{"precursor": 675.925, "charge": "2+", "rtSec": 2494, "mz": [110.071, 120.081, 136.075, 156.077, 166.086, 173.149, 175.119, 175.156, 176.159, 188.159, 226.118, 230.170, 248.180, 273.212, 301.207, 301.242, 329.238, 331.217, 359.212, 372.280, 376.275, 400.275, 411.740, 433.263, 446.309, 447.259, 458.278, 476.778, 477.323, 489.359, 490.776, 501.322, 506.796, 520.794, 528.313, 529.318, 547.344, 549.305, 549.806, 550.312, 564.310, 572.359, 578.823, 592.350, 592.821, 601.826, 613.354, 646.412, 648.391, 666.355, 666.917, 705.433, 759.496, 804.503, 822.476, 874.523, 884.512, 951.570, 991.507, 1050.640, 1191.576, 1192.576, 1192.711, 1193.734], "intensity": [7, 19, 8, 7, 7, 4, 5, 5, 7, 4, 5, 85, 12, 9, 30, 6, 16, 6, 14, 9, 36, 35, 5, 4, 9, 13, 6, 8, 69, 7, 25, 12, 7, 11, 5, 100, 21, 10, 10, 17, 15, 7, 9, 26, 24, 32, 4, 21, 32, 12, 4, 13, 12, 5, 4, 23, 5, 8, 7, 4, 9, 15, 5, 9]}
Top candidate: (+229.16)-AVFVIN(+0.98)TK(+229.16) (confidence 0.99)
Mods: a TMT 6/10/11-plex tag on the N-terminus, deamidation on N6 and a TMT 6/10/11-plex tag on K8
Molecular formula: C58[13C]8H109N11[15N]2O16
Matched intensity: 44%
Backbone bonds with an ion: 7 of 7
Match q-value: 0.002
Precursor neutral mass: 1349.835 Da
Order not fixed by the main ion series: none
Labelled peaks:
m/z 120.081: immonium F
m/z 230.170: intact tag
m/z 273.212: a1
m/z 301.207: b1
m/z 372.280: a2
m/z 376.275: y1
m/z 400.275: b2
m/z 477.323: y2
m/z 547.344: b3
m/z 592.350: y3
m/z 646.412: b4
m/z 666.917: precursor-H2O 2+
m/z 705.433: y4
m/z 759.496: b5
m/z 804.503: y5
m/z 874.523: b6
m/z 951.570: y6
m/z 1050.640: y7

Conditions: Sample origin: Oceanidesulfovibrio marinus. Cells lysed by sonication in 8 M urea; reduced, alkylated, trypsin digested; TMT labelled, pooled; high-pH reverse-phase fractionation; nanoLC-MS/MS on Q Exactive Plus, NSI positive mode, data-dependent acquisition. Recorded for this sample: run type: fraction series; strain: CS1; material: cells. Enzyme: trypsin. Recorded with HCD fragmentation (instrument: Q Exactive Plus).